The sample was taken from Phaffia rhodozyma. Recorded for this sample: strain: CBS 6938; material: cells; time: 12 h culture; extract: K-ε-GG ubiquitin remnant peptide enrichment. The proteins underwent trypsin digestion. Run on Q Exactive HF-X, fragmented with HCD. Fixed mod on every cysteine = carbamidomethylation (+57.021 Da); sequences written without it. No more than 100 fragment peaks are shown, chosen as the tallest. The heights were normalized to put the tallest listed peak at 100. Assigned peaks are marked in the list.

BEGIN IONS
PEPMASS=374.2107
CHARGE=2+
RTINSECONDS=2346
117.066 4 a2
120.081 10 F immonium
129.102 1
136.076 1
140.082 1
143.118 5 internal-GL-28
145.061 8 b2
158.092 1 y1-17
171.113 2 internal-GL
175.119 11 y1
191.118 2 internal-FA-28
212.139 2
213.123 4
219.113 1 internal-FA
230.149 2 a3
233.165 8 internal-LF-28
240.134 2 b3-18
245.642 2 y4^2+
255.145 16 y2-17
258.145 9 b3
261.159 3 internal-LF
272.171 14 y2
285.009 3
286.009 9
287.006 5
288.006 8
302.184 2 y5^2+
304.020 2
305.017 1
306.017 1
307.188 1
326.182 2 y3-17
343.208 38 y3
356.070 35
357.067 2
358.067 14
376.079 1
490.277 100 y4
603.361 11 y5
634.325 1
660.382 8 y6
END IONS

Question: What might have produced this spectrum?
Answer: SGLFAPR - 99%